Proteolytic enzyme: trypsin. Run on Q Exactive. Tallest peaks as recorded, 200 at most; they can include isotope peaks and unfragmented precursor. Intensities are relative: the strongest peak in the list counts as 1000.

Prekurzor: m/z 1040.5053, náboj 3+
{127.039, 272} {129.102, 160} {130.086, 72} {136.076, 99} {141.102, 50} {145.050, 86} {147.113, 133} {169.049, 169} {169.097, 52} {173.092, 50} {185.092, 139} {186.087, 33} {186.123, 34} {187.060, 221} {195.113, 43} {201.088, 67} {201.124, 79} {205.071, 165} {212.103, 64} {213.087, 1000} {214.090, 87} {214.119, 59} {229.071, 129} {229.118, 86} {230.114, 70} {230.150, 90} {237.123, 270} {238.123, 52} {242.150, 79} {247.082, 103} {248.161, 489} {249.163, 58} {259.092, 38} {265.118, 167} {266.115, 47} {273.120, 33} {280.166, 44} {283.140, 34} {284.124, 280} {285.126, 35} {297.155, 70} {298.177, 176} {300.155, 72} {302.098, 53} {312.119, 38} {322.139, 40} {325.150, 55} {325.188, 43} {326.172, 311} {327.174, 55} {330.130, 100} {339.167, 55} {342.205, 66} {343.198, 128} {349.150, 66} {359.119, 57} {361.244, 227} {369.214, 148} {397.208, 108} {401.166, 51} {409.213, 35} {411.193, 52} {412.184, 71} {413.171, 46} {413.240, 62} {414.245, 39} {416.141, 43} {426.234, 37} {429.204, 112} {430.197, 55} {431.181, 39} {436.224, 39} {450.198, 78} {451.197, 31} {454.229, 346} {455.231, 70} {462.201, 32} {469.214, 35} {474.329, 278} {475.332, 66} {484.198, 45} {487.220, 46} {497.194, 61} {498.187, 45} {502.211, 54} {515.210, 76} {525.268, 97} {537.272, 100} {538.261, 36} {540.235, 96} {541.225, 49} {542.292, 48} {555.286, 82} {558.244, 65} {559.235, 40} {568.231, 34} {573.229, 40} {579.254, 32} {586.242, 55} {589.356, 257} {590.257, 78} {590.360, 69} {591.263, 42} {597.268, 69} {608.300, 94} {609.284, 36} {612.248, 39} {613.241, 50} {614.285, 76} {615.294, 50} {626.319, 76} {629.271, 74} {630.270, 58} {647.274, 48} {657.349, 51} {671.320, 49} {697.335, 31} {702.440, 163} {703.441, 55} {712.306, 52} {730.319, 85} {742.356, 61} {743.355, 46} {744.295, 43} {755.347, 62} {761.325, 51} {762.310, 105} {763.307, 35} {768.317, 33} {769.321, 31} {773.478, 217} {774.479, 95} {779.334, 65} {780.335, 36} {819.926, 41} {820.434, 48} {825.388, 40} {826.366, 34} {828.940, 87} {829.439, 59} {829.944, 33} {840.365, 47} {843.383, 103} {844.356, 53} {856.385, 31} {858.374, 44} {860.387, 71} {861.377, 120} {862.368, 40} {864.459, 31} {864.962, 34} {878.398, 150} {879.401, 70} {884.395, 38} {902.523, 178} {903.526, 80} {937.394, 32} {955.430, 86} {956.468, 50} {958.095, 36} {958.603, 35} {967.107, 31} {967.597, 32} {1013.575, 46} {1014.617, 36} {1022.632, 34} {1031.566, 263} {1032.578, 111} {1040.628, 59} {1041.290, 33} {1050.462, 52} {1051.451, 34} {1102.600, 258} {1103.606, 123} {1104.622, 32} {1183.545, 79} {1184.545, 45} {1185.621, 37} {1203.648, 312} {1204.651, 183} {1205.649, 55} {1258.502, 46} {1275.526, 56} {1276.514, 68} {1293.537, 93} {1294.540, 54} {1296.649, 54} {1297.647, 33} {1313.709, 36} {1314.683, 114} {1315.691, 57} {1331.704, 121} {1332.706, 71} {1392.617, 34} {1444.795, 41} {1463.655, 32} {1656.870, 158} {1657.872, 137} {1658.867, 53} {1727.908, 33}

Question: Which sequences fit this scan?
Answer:
1. TYGQSAGNVGDEGGVAPDIQTAEEALDLITK, 99%

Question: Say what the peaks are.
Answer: y1 at 147.11; y2 at 248.16; y3 at 361.24; y4 at 474.33; y5 at 589.36; y6 at 702.44; y7 at 773.48; y8 at 902.52; y9 at 1031.57; y10 at 1102.60; y11 at 1203.65; y12 at 1331.70; y13 at 1444.80; y15 at 1656.87; y15++ at 828.94; y16 at 1727.91; y16++ at 864.46; b2 at 265.12; b3 at 322.14; b4 at 450.20; b8 at 779.33; b9 at 878.40; b14 at 1293.54; y1-H2O at 129.10; y1-NH3 at 130.09; y2-H2O at 230.15; y12-NH3 at 1314.68; y12-H2O++ at 657.35; y15-H2O++ at 819.93; b6-H2O at 590.26; b7-H2O at 647.27; b8-H2O at 761.33; b8-NH3 at 762.31; b9-H2O at 860.39; b9-NH3 at 861.38; b14-H2O at 1275.53; b14-NH3 at 1276.51; a2 at 237.12; AP-CO internal at 141.10; AP internal at 169.10; TA internal at 173.09; PD-CO internal at 185.09; GQ internal at 186.09; NV-CO internal at 186.12; AE internal at 201.09; DI-CO internal at 201.12; QT-H2O internal at 212.10; PD internal at 213.09; NV internal at 214.12; DI internal at 229.12; QT internal at 230.11; IQ internal at 242.15; EE internal at 259.09; GQS internal at 273.12; APD internal at 284.12; ALD internal at 300.16; GDE internal at 302.10; AEE-H2O internal at 312.12; GVAP internal at 325.19; PDI internal at 326.17; AEE internal at 330.13; LDL internal at 342.21; IQT internal at 343.20; YGQ internal at 349.15; GDEG internal at 359.12; APDI internal at 397.21; VGDE internal at 401.17; ALDL internal at 413.24; QTAE internal at 430.20; TAEE internal at 431.18; PDIQ internal at 454.23; PDIQTA internal at 626.32; Imm-Y at 136.08; PD internal M+1 at 214.09; y2 M+1 at 249.16; APD internal M+1 at 285.13; PDI internal M+1 at 327.17; b4 M+1 at 451.20; PDIQ internal M+1 at 455.23; y4 M+1 at 475.33; y5 M+1 at 590.36; b6-H2O M+1 at 591.26; y6 M+1 at 703.44; b8-NH3 M+1 at 763.31; y7 M+1 at 774.48; b8 M+1 at 780.34; y15-H2O++ M+1 at 820.43; y15++ M+1 at 829.44; y15++ M+2 at 829.94; y16++ M+1 at 864.96; b9 M+1 at 879.40; y8 M+1 at 903.53; y10 M+1 at 1103.61; y11 M+1 at 1204.65; y11 M+2 at 1205.65; b14 M+1 at 1294.54; y12-NH3 M+1 at 1315.69; y12 M+1 at 1332.71; y15 M+1 at 1657.87; y15 M+2 at 1658.87

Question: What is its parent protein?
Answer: Enolase (ENO, Q9HDT3, Alternaria alternata), residues 200 to 230.

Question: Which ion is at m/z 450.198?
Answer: The ion b4 accounts for m/z 450.198: the first 4 residues (TYGQ), charge 1+.

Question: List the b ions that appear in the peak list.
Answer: b2, b3, b4, b8, b9 and b14.